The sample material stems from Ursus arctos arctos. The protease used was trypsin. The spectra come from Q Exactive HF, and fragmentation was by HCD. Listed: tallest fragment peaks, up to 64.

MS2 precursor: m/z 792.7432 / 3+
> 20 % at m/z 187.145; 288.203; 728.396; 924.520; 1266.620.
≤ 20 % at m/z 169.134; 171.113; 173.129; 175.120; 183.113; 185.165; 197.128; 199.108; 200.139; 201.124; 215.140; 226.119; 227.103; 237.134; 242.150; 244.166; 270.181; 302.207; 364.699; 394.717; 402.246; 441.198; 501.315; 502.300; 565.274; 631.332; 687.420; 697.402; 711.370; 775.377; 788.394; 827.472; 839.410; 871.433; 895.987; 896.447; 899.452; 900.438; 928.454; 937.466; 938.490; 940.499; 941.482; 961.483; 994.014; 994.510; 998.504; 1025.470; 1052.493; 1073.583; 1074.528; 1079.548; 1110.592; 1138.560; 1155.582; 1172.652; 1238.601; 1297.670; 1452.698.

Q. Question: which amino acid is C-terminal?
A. The residue is arginine (R).

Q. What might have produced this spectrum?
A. TIDQMLHGELQWPVPEVDLR - firm

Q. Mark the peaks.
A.
m/z 175.120: y1
m/z 187.145: a2
m/z 197.128: b2-H2O
m/z 199.108: int PE-CO
m/z 215.140: b2
m/z 227.103: int PE
m/z 242.150: int LQ
m/z 288.203: y2
m/z 364.699: y6(2+)
m/z 441.198: b4-NH3
m/z 502.300: y4
m/z 711.370: y6-NH3
m/z 728.396: y6
m/z 775.377: b13(2+)
m/z 827.472: y7
m/z 839.410: b7
m/z 924.520: y8
m/z 1025.470: b9
m/z 1110.592: y9
m/z 1138.560: b10
m/z 1266.620: b11
m/z 1452.698: b12

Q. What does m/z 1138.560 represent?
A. Ion b10 is the peak at m/z 1138.560: the first 10 residues (TIDQMLHGEL), charge 1+.